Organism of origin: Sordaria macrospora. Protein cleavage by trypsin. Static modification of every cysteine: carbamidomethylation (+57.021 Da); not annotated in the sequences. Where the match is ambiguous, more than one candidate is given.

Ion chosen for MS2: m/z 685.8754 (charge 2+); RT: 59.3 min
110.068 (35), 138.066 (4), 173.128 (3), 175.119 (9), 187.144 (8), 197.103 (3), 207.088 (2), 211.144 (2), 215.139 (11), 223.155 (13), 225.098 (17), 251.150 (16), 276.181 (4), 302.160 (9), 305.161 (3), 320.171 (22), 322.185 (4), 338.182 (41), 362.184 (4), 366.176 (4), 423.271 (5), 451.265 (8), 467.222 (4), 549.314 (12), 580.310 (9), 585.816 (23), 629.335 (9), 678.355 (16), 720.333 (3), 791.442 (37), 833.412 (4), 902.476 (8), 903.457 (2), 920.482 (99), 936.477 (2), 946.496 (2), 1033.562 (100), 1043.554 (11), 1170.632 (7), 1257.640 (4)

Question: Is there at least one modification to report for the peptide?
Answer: No modifications to list.

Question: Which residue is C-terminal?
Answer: Arginine (R).

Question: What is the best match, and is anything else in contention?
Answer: ISHLELENLFR, secure, 99%

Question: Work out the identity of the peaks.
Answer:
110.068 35 n/a
138.066 4 n/a
173.128 3 a2
175.119 9 y1
187.144 8 n/a
197.103 3 internal-SH-CO
207.088 2 internal-SH-H2O
211.144 2 n/a
215.139 11 n/a
223.155 13 internal-HL-CO
225.098 17 internal-SH
251.150 16 internal-HL
276.181 4 n/a
302.160 9 n/a
305.161 3 y2-NH3
320.171 22 b3-H2O
322.185 4 y2
338.182 41 b3
362.184 4 n/a
366.176 4 n/a
423.271 5 a4
451.265 8 b4
467.222 4 internal-SHLE
549.314 12 y4
580.310 9 b5
585.816 23 y9++
629.335 9 y10++
678.355 16 y5
720.333 3 n/a
791.442 37 y6
833.412 4 n/a
902.476 8 y7-H2O
903.457 2 y7-NH3
920.482 99 y7
936.477 2 b8
946.496 2 n/a
1033.562 100 y8
1043.554 11 n/a
1170.632 7 y9
1257.640 4 n/a